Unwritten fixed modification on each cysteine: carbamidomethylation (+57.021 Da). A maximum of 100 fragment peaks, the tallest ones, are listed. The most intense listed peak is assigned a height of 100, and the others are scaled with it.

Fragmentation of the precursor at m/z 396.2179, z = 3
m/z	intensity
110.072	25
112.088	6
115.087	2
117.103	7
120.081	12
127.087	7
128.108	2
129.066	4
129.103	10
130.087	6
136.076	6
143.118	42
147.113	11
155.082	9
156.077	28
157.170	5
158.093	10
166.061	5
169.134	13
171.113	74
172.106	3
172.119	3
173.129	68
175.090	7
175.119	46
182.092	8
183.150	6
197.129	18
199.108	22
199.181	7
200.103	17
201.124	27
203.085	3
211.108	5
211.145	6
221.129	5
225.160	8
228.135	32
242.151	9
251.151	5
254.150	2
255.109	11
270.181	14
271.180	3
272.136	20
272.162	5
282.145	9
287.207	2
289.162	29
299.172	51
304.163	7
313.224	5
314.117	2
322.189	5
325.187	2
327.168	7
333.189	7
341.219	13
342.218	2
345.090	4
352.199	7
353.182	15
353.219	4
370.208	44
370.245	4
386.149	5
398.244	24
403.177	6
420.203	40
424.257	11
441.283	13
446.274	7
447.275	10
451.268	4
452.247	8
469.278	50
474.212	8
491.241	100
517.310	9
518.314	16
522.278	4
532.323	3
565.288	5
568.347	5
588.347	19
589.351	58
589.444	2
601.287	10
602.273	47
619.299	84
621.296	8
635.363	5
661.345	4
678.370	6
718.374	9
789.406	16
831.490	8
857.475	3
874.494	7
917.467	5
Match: VAVQAVQAMNR (prob. 0.99)
Theoretical neutral mass: 1185.6288 Da; Precursor mass error: +2.6 ppm; Explained intensity: 55%; Bonds covered: 9 of 10; Protein match: Guanylate kinase (GUK1, Q16774); Taxon: Homo sapiens; Measured neutral mass: 1185.632 Da
Peak identities:
112.088  imm R-NH3
143.118  a2
158.093  y1-NH3
171.113  b2
172.106  internal QA-CO
172.119  b2 iso1
175.090  internal AM-CO
175.119  y1
200.103  internal QA
203.085  internal AM
228.135  internal VQ
270.181  b3
272.136  y2-NH3
289.162  y2
299.172  internal AVQ
370.208  internal AVQA
370.245  a4
398.244  b4
403.177  y3-NH3
420.203  y3
441.283  a5
451.268  b5-H2O
452.247  b5-NH3
469.278  b5
474.212  y4-NH3
491.241  y4
568.347  b6
602.273  y5-NH3
619.299  y5
718.374  y6
789.406  y7
917.467  y8

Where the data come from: organism=Homo sapiens. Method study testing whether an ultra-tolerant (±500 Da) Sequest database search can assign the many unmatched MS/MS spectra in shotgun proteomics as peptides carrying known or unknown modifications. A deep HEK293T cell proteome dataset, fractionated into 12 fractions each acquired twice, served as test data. Sample details: strain: HEK293T; material: cells; method: Q Exactive, data-dependent MS/MS. The digest was prepared with trypsin. Precursors were fragmented using HCD.